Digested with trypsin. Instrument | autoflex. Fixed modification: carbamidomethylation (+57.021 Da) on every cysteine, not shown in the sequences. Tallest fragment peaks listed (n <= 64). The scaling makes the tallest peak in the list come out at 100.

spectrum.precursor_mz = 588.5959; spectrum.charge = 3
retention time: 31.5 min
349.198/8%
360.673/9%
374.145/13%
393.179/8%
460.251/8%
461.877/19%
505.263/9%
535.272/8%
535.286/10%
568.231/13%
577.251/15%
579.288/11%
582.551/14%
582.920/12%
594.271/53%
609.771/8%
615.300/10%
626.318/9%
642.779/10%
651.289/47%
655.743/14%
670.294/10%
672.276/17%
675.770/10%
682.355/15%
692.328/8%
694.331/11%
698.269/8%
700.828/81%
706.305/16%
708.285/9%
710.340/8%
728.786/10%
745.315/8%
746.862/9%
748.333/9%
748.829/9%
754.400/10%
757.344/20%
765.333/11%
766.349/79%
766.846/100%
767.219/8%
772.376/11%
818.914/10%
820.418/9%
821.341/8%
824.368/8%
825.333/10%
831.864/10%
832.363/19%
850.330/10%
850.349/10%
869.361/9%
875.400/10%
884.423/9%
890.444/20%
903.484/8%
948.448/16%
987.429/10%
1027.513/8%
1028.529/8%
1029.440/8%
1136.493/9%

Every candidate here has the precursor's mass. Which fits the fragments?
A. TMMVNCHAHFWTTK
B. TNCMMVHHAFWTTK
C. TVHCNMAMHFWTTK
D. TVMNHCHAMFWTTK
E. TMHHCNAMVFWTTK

Option A.

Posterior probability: 99%
Peaks accounted for: 766.846 y12^2 iso1, 700.828 y11^2, 766.349 y12^2, 594.271 y9^2, 651.289 y10^2, 757.344 y12-18^2, 890.444 y7, 682.355 y5, 577.251 b5, 582.920 parent-17^3, 535.286 y4, 642.779 y10-17^2, 831.864 y13^2, 708.285 b11^2, 505.263 y8-18^2, 692.328 y11-17^2, 1027.513 y8